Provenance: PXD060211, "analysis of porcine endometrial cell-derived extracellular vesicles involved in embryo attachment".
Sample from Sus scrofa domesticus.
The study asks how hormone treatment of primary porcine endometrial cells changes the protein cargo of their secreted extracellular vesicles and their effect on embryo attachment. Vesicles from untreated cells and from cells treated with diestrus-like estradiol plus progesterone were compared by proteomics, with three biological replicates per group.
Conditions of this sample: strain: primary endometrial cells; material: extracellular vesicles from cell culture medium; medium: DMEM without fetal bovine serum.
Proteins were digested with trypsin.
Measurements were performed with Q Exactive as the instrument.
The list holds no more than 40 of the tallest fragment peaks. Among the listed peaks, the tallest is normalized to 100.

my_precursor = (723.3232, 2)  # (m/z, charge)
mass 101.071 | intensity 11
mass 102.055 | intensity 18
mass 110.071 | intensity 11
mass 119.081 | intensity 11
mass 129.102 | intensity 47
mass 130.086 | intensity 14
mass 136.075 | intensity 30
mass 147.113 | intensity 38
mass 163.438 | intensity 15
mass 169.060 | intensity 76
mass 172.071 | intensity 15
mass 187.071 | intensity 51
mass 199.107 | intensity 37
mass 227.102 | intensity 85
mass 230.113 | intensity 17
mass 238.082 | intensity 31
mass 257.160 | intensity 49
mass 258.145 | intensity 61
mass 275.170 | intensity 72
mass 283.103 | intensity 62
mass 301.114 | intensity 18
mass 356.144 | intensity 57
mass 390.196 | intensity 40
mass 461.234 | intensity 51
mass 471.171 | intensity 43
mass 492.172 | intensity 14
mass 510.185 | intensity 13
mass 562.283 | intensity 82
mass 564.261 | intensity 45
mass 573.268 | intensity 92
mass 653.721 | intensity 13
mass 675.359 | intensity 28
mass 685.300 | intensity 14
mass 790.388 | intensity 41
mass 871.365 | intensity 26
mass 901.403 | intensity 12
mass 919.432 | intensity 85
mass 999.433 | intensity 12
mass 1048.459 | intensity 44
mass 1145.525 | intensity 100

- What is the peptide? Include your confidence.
  EGNPEEDLTADQK, 99%

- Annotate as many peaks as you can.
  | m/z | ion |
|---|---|
| 101.071 | imm Q |
| 102.055 | a1 |
| 129.102 | y1-H2O |
| 130.086 | y1-NH3 |
| 147.113 | y1 |
| 169.060 | b2-H2O |
| 172.071 | internal-GN |
| 187.071 | b2 |
| 199.107 | internal-PE-CO |
| 227.102 | internal-PE |
| 257.160 | y2-H2O |
| 258.145 | y2-NH3 |
| 275.170 | y2 |
| 283.103 | b3-H2O |
| 301.114 | b3 |
| 356.144 | internal-PEE |
| 390.196 | y3 |
| 461.234 | y4 |
| 471.171 | internal-PEED |
| 510.185 | b5-NH3 |
| 562.283 | y5 |
| 564.261 | y10-H2O++ |
| 573.268 | y10++ |
| 675.359 | y6 |
| 685.300 | internal-PEEDLT |
| 790.388 | y7 |
| 919.432 | y8 |
| 1145.525 | y10 |